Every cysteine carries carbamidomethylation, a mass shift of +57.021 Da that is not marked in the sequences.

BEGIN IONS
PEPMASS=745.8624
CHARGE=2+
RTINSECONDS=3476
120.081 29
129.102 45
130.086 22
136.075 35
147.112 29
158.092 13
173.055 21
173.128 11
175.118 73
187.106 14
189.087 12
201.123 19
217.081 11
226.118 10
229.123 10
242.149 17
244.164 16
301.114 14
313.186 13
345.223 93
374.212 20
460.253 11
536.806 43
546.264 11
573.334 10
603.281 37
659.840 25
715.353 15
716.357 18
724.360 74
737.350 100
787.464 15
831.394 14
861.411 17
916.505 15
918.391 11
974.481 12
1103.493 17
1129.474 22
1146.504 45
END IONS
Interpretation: (+43.01)-EMDRETLIDVAR
How sure: 85%
Close rivals: nothing close
Elemental formula: C60H103N19O23S | Mass error: -6.2 ppm | Matched intensity: 48% | Backbone bonds with an ion: 8 of 11 | Order not shown by the fragments: M2-D3, T6-L7, V10-A11
Explained peaks:
158.092 → y1-NH3
173.055 → b1
175.118 → y1
345.223 → y3
460.253 → y4
536.806 → y9²⁺
573.334 → y5
659.840 → y11²⁺
737.350 → parent-NH3²⁺
787.464 → y7
916.505 → y8
918.391 → b7
1129.474 → b9-NH3
1146.504 → b9

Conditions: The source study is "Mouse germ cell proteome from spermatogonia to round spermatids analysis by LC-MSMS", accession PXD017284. Sample origin: Mus musculus. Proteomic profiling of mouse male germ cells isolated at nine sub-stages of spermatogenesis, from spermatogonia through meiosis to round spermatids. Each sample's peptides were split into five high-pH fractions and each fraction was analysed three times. The sample: material: male germ cells; fraction: fraction 1. Proteolytic enzyme: trypsin. Mass spectrometer Q Exactive HF, fragmentation HCD.